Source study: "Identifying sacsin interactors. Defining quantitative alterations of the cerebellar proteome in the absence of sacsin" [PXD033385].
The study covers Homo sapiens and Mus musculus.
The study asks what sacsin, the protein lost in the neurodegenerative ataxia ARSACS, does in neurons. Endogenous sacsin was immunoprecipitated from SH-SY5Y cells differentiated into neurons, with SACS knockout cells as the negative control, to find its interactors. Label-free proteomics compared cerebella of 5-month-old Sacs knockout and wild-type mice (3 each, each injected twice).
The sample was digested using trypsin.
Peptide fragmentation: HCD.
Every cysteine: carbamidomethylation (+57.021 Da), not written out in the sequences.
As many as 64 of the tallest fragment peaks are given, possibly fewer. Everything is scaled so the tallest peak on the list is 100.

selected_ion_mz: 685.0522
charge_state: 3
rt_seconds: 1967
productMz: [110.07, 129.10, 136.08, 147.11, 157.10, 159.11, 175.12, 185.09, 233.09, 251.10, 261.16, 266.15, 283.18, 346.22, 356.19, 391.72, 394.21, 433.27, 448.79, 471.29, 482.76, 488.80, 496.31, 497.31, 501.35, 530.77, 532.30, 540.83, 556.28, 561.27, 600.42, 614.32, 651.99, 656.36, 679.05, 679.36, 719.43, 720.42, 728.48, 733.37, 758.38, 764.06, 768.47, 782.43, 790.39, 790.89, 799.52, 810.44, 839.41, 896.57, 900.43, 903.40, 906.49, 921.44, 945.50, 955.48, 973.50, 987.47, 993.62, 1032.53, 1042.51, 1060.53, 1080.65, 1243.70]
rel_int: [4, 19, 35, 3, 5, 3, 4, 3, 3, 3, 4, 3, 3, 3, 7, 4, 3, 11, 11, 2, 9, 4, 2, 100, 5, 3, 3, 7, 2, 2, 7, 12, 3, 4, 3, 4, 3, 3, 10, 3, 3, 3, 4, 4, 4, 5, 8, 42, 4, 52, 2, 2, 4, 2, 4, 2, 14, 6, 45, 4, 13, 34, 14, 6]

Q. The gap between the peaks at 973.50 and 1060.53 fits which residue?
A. The difference is 87.03, which corresponds to serine (S), residue mass 87.03.

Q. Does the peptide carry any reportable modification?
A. None.

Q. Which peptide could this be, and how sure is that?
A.
- KLEEGGPVYSPPAQVVVRK	0.99

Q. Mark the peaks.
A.
497.31  y9++
896.57  y8
993.62  y9
810.44  b8
136.08  immonium Y
1060.53  b10
129.10  y1-H2O
973.50  b9
1080.65  y10
1042.51  b10-H2O
614.32  b6
448.79  y8++
728.48  y6
799.52  y7
600.42  y5
540.83  y10++
356.19  b7++
1243.70  y11
501.35  y4
157.10  int(SP-CO)
488.80  y9-NH3++
906.49  y17++
147.11  y1
233.09  int(YS-H2O)
679.05  prec-H2O+++
251.10  int(YS)
266.15  int(PPA)
185.09  int(SP)
720.42  y13++
394.21  int(PPAQ)
530.77  b10++
955.48  b9-H2O

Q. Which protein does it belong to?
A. Mitochondrial proton/calcium exchanger protein (Letm1, Q9Z2I0, Mus musculus), residues 132 to 150.

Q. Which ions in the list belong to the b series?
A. b6, b7, b8, b9 and b10.

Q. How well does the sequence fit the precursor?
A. Since the calculated m/z is 685.0529, the error works out to -1.0 ppm.